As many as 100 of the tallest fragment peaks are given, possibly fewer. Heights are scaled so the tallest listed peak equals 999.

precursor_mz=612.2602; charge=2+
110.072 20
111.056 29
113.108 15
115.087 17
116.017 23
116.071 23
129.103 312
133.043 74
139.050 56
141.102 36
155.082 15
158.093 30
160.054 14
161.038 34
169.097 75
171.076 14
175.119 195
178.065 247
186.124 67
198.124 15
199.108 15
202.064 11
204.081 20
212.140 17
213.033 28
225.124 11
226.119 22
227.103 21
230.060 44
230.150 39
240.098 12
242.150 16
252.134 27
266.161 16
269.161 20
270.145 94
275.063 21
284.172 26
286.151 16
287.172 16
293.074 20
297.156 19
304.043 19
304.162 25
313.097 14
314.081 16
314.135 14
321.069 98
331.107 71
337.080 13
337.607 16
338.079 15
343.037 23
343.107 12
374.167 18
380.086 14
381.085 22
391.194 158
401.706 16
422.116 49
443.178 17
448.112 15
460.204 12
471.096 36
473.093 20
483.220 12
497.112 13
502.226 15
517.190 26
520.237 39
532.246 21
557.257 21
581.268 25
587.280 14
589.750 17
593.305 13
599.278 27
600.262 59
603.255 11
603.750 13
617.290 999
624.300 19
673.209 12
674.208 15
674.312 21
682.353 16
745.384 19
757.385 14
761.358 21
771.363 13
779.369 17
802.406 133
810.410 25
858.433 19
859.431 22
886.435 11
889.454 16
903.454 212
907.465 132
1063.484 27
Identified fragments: y1 +R = 175.12, y2 +E = 304.16, y3 +S = 391.19, y4 +E = 520.24, y5 +P = 617.29, y6 +K[+57.0215] = 802.41, y6++ = 401.71, y7 +T = 903.45, y8 +C[+57.0215] = 1063.48, y8++ = 532.25, b2 +C[+57.0215]C[+57.0215] = 321.07, b3 +T = 422.12, y1-NH3 = 158.09, y2-H2O = 286.15, y3-NH3 = 374.17, y4-H2O = 502.23, y5-H2O = 599.28, y5-NH3 = 600.26, y7-NH3 = 886.44, a1 = 133.04, a2 = 293.07, prec-H2O++ = 603.26, prec-NH3++ = 603.75, PE-CO internal = 199.11, PE internal = 227.10, TK[+57.0215]-H2O internal = 269.16, TK[+57.0215] internal = 287.17, PES internal = 314.14, PESE internal = 443.18
Interpretation: C[+57.0215]C[+57.0215]TK[+57.0215]PESER
Posterior probability: 75%
Measured neutral mass: 1222.506 Da

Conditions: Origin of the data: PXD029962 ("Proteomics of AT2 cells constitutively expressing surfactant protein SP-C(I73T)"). The sample material stems from Mus musculus. The sample: strain: C57BL/6J; material: isolated lung alveolar type 2 cells; genotype: wild type (WT/CreERT). The enzyme used for digestion was trypsin. The mass spectrometer used was Q Exactive HF, with HCD as the fragmentation method.